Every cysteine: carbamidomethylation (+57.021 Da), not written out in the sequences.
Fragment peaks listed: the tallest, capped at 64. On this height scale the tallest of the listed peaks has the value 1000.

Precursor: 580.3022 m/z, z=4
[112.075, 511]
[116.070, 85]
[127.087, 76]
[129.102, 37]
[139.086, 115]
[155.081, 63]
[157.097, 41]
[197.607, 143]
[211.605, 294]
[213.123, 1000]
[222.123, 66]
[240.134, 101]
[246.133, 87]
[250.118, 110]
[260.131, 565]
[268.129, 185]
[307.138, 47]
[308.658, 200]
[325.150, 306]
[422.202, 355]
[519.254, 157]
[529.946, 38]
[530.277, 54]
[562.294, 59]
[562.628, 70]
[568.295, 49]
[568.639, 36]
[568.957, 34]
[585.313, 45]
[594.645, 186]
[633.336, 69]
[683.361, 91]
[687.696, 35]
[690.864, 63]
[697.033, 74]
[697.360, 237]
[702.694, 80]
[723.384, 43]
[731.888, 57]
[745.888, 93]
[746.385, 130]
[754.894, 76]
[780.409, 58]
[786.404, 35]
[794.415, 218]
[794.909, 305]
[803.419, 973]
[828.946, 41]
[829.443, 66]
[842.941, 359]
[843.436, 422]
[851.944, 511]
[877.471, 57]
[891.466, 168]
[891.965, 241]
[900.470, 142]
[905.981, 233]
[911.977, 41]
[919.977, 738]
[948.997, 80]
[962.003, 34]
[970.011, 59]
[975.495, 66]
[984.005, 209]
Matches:
#1 [+42.0106]-PQGPPPPPQGGRPHRPPQGQPP [0.90]
Mods: acetylation on the N-terminus
Molecular formula: C103H156N34O28
Calculated mass: 2317.1828 Da
Mass error: -1.4 ppm
Backbone bonds with an ion: 10 of 21
Protein: Basic salivary proline-rich protein 3 (PRB3, Q04118)
Measured neutral mass: 2317.180 Da
Order taken from the database: P1-Q2, G10-Q20
Annotated peaks:
[112.075, 511] [a1]
[116.070, 85] [y1]
[127.087, 76] [internal GP-28]
[129.102, 37] [?]
[139.086, 115] [?]
[155.081, 63] [internal GP]
[157.097, 41] [?]
[197.607, 143] [?]
[211.605, 294] [?]
[213.123, 1000] [y2]
[222.123, 66] [?]
[240.134, 101] [a2]
[246.133, 87] [?]
[250.118, 110] [b2-18]
[260.131, 565] [?]
[268.129, 185] [b2]
[307.138, 47] [b3-18]
[308.658, 200] [?]
[325.150, 306] [b3]
[422.202, 355] [b4]
[519.254, 157] [b5]
[529.946, 38] [?]
[530.277, 54] [?]
[562.294, 59] [?]
[562.628, 70] [?]
[568.295, 49] [y16(3+)]
[568.639, 36] [?]
[568.957, 34] [?]
[585.313, 45] [?]
[594.645, 186] [?]
[633.336, 69] [?]
[683.361, 91] [?]
[687.696, 35] [?]
[690.864, 63] [y13(2+)]
[697.033, 74] [?]
[697.360, 237] [?]
[702.694, 80] [b20(3+)]
[723.384, 43] [?]
[731.888, 57] [?]
[745.888, 93] [?]
[746.385, 130] [y14-17(2+)]
[754.894, 76] [y14(2+)]
[780.409, 58] [?]
[786.404, 35] [?]
[794.415, 218] [?]
[794.909, 305] [y15-17(2+)]
[803.419, 973] [y15(2+)]
[828.946, 41] [?]
[829.443, 66] [?]
[842.941, 359] [?]
[843.436, 422] [y16-17(2+)]
[851.944, 511] [y16(2+)]
[877.471, 57] [?]
[891.466, 168] [?]
[891.965, 241] [y17-17(2+)]
[900.470, 142] [y17(2+)]
[905.981, 233] [?]
[911.977, 41] [?]
[919.977, 738] [?]
[948.997, 80] [y18(2+)]
[962.003, 34] [?]
[970.011, 59] [?]
[975.495, 66] [?]
[984.005, 209] [?]

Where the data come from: The sample originates from Homo sapiens. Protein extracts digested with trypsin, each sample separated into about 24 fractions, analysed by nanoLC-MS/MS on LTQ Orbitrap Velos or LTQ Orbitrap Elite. The peptide ions were fragmented by HCD.